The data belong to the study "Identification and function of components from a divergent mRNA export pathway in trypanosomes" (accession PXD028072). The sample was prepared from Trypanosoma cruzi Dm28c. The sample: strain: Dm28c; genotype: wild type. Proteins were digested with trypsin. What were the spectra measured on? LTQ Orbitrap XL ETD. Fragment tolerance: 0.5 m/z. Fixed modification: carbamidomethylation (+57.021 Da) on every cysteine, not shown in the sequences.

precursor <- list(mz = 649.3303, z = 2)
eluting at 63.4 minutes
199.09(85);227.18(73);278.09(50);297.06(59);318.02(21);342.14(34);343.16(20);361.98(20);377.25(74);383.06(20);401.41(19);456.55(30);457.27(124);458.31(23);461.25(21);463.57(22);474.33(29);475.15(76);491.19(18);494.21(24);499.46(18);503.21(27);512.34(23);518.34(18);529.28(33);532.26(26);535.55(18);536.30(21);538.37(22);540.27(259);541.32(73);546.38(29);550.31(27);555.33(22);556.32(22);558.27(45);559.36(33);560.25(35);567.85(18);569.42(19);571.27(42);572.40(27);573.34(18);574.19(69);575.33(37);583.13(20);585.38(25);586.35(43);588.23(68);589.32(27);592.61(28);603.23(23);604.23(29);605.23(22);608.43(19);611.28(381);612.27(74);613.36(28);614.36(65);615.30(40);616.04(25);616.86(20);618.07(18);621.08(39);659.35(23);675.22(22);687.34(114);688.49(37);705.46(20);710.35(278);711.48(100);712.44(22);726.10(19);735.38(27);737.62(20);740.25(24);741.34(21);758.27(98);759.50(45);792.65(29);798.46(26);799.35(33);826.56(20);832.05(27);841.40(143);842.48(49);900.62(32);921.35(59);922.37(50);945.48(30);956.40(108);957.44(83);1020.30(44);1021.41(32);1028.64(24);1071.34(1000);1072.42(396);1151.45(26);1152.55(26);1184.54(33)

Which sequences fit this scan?
LIDDMVAYVMK
Match probability: 99%

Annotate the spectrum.
278.09  y2
377.25  y3
540.27  y4
611.28  y5
710.35  y6
841.40  y7
956.40  y8
1071.34  y9
1184.54  y10
227.18  b2
342.14  b3
457.27  b4
588.23  b5
687.34  b6
758.27  b7
921.35  b8
1151.45  b10
740.25  b7-H2O
199.09  a2
560.25  a5
659.35  a6
458.31  b4 M+1
541.32  y4 M+1
589.32  b5 M+1
612.27  y5 M+1
688.49  b6 M+1
711.48  y6 M+1
842.48  y7 M+1
957.44  y8 M+1
1072.42  y9 M+1

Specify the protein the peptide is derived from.
Isocitrate dehydrogenase [NADP] (C3747_9g229, A0A2V2XGR5), residues 250 to 260 (shared; other genes: 1).

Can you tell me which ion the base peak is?
m/z 1071.34 corresponds to y9, i.e. the last 9 residues (DDMVAYVMK), charge 1+.

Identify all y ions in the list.
y2, y3, y4, y5, y6, y7, y8, y9 and y10.